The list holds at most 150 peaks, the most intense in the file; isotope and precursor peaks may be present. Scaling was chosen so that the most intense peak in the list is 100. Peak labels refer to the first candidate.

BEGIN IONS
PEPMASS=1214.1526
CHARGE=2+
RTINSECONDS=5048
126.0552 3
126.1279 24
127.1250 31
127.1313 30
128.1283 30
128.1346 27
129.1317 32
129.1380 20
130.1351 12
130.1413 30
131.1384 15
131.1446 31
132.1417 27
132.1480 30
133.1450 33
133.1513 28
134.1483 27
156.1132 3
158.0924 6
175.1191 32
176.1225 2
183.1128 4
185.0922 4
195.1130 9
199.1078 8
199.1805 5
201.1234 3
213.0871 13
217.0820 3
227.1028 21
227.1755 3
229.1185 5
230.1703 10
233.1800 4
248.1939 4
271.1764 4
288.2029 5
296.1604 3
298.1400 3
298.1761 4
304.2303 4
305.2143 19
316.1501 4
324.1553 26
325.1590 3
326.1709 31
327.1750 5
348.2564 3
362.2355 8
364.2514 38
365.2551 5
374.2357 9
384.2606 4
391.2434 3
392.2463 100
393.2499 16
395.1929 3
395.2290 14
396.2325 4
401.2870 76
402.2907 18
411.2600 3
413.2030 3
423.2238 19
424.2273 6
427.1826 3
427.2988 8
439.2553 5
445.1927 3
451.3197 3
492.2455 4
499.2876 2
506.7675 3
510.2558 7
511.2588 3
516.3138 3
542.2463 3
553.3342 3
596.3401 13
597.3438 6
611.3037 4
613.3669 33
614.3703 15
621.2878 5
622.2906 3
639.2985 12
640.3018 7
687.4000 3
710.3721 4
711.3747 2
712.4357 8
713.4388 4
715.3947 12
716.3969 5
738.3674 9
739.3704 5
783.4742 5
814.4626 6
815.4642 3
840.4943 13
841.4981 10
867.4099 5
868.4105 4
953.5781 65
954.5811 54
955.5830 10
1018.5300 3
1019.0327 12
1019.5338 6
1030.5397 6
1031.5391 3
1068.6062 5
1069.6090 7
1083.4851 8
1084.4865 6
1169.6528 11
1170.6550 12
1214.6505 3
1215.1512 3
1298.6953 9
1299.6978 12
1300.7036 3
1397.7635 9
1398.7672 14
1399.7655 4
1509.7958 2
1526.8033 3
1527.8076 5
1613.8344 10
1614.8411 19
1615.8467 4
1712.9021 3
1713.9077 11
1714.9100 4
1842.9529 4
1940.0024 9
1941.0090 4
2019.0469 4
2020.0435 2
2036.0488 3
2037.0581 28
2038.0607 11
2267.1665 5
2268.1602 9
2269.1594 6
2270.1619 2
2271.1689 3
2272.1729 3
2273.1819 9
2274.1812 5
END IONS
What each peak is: y1 (175.1191) | y2 (288.2029) | y3 (401.2870) | y4 (516.3138) | y5 (613.3669) | y6 (712.4357) | y7 (783.4742) | y8 (840.4943) | y9 (953.5781) | y10 (1068.6062) | y11 (1169.6528) | y12 (1298.6953) | y13 (1397.7635) | y14 (1526.8033) | y15 (1613.8344) | y16 (1712.9021) | y19 (2036.0488) | y19^2 (1018.5300) | b1 (392.2463) | b4 (715.3947) | b5 (814.4626) | b7 (1030.5397) | y1-NH3 (158.0924) | y2-NH3 (271.1764) | y3-NH3 (384.2606) | y4-NH3 (499.2876) | y5-NH3 (596.3401) | a1 (364.2514) | a4 (687.4000) | int. PD-CO (185.0922) | int. PP (195.1130) | int. PE-CO (199.1078) | int. LL-CO (199.1805) | int. EV-CO (201.1234) | int. PD (213.0871) | int. SE (217.0820) | int. PE (227.1028) | int. LL (227.1755) | int. EV (229.1185) | int. EVS-H2O (298.1400) | int. EVS (316.1501) | int. PPE (324.1553) | int. PEV (326.1709) | int. PEVS (413.2030) | int. PPEV (423.2238) | int. PDLL (439.2553) | int. EVSE (445.1927) | int. PPEVS (510.2558) | int. PEVSE (542.2463) | int. PPEVSE (639.2985) | tag ion (305.2143) | reporter (126.1279) | reporter (127.1250) | reporter (127.1313) | reporter (128.1283) | reporter (128.1346) | reporter (129.1317) | reporter (129.1380) | reporter (130.1351) | reporter (130.1413) | reporter (131.1384) | reporter (131.1446) | reporter (132.1417) | reporter (132.1480) | reporter (133.1450) | reporter (133.1513) | reporter (134.1483) | y1 M+1 (176.1225) | int. PPE M+1 (325.1590) | int. PEV M+1 (327.1750) | a1 M+1 (365.2551) | b1 M+1 (393.2499) | y3 M+1 (402.2907) | int. PPEV M+1 (424.2273) | int. PPEVS M+1 (511.2588) | y5-NH3 M+1 (597.3438) | y5 M+1 (614.3703) | int. PPEVSE M+1 (640.3018) | y6 M+1 (713.4388) | b4 M+1 (716.3969) | b5 M+1 (815.4642) | y8 M+1 (841.4981) | y9 M+1 (954.5811) | y9 M+2 (955.5830) | b7 M+1 (1031.5391) | y10 M+1 (1069.6090) | y11 M+1 (1170.6550) | y12 M+1 (1299.6978) | y12 M+2 (1300.7036) | y13 M+1 (1398.7672) | y13 M+2 (1399.7655)
Peptide call: (+304.21)-SPPEVSEVETDLGAVPDLLR - near certain, 99%
Modifications: a TMTpro tag on the N-terminus
Intensity explained: 80%
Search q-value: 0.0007
Neutral mass: 2426.291 Da
Order not fixed by the main ion series: P2-E4

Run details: The biological material was derived from Rattus norvegicus. Conditions of this sample: material: whole brain. Protein digestion was performed with trypsin. Instrument = Orbitrap Fusion; fragmentation = HCD.